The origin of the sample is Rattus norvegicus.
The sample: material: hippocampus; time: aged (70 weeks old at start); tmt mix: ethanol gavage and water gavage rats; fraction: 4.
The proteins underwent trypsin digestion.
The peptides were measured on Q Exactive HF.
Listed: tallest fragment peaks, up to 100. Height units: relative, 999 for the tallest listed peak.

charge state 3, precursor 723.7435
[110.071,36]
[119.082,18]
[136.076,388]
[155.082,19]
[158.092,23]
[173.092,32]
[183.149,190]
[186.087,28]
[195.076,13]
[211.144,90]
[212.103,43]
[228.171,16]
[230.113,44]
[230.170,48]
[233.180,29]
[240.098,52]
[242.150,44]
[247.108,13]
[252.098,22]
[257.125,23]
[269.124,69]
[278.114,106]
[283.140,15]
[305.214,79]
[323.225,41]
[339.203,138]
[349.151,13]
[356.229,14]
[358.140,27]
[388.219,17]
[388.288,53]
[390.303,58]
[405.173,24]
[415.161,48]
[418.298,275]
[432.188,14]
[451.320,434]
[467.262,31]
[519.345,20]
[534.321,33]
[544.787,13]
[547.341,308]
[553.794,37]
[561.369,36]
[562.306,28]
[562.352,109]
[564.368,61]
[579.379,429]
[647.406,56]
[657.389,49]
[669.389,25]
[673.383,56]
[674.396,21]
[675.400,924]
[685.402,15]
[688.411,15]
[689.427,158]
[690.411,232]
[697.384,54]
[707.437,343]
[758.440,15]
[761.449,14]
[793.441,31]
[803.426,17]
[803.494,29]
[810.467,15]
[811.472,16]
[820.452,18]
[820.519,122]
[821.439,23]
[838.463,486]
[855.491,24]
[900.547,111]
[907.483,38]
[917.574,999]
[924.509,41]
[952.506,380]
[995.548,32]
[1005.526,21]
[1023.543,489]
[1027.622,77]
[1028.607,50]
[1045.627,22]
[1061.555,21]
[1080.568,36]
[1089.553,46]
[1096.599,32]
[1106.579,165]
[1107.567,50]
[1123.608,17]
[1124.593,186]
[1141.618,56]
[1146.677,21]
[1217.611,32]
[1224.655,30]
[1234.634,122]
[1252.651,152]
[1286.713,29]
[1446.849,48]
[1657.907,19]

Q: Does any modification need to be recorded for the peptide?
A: Yes. Modification(s): a TMTpro tag on the N-terminus and a TMTpro tag on K13.

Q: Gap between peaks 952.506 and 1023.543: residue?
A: The match is alanine (A): gap 71.037, residue mass 71.037.

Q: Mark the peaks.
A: 451.32 y(1), 579.38 y(2), 707.44 y(3), 820.52 y(4), 917.57 y(5), 1045.63 y(6), 1146.68 y(7), 418.30 b(1), 547.34 b(2), 675.40 b(3), 838.46 b(4), 952.51 b(5), 1023.54 b(6), 1124.59 b(7), 1252.65 b(8), 561.37 y(2)-H2O, 562.35 y(2)-NH3, 689.43 y(3)-H2O, 690.41 y(3)-NH3, 803.49 y(4)-NH3, 900.55 y(5)-NH3, 1028.61 y(6)-NH3, 803.43 y(11)-NH3++, 657.39 b(3)-H2O, 820.45 b(4)-H2O, 821.44 b(4)-NH3, 1005.53 b(6)-H2O, 1106.58 b(7)-H2O, 1107.57 b(7)-NH3, 1234.63 b(8)-H2O, 390.30 a(1), 519.35 a(2), 647.41 a(3), 810.47 a(4), 924.51 a(5), 995.55 a(6), 1096.60 a(7), 1224.66 a(8), 155.08 int(AT-H2O), 158.09 int(NA-CO), 173.09 int(AT), 183.15 int(PL-CO), 186.09 int(NA), 211.14 int(PL), 212.10 int(TQ-H2O), 230.11 int(TQ), 242.15 int(LQ), 257.13 int(QQ), 278.11 int(YN), 339.20 int(QPL), 349.15 int(YNA), 467.26 int(QPLQ), 136.08 Imm-Y, 305.21 tag ion

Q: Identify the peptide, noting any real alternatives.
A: (+304.21)-IEQYNATQPLQQK(+304.21)
Certainty: 99%

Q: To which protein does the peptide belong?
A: Ketohexokinase (Khk, Q02974), residues 153 to 165; number of other genes with the same peptide: 1.